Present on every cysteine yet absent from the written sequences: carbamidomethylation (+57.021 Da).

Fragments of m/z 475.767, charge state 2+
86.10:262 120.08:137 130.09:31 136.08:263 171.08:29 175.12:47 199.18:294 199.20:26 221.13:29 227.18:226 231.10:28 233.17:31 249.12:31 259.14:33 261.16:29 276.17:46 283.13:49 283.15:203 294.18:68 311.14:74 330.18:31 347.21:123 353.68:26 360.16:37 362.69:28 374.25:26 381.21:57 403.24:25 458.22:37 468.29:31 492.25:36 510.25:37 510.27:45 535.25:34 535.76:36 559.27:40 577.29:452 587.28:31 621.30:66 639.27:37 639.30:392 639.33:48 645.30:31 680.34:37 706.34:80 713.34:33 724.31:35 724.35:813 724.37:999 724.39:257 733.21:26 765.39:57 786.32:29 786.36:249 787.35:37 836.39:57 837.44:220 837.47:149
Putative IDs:
#1 ILFTEATR | 0.99
Precursor neutral mass: 949.519 Da; Order taken from the database: T4-E5
What each peak is: Imm-L/I 86.10 | Imm-F 120.08 | y1 175.12 | a2 199.18 | b2 227.18 | TE internal 231.10 | y2-NH3 259.14 | y2 276.17 | y3-NH3 330.18 | y3 347.21 | y6-H2O^2+ 353.68 | y6^2+ 362.69 | b3 374.25 | y5 577.29 | y6-H2O 706.34 | y6 724.37 | y7 837.44

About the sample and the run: The sample is from Homo sapiens. The sample: material: induced pluripotent stem cells; strain: 32R1-P32. Proteins were subjected to digestion with trypsin. For these measurements the instrument was TripleTOF 5600.